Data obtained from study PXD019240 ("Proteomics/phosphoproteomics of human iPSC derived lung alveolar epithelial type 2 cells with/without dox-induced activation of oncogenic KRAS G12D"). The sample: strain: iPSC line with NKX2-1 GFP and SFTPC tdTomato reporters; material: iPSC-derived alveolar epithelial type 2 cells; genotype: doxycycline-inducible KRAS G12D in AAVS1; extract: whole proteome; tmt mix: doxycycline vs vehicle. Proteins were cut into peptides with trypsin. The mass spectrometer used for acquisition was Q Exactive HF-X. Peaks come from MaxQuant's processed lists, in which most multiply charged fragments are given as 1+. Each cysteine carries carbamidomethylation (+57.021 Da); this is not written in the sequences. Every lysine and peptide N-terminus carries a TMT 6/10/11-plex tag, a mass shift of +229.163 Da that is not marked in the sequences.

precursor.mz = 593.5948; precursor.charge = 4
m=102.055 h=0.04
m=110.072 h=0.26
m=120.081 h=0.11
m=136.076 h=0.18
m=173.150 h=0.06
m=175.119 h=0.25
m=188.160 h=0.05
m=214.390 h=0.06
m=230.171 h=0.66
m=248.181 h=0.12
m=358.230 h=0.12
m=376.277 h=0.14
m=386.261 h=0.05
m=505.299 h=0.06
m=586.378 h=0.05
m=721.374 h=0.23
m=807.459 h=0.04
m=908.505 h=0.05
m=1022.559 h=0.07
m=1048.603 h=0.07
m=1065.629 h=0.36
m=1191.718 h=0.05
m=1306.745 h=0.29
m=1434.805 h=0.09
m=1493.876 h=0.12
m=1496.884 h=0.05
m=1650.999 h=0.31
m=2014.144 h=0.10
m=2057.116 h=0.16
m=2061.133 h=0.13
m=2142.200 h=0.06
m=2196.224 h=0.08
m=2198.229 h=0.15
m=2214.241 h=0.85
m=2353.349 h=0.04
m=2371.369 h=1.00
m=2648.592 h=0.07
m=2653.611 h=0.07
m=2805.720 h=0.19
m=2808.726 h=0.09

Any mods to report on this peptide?
No, none.

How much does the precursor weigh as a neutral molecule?
2370.350 Da, from (m/z − 1.00728) × 4.

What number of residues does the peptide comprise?
The peptide has 13 residues.

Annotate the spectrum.
y1	175.119
y6	1065.629
y9	1650.999
y12	2014.144
b1	358.230
b2	505.299
b4	721.374
b6	1191.718
b7	1306.745
b8	1434.805
y4-17	807.459
y6-17	1048.603
parent	2371.369
int. DLK	586.378
immonium E	102.055
immonium F	120.081
immonium Y	136.076
intact tag	230.171

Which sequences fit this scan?
QFTDLKDQLYKER, probability 99%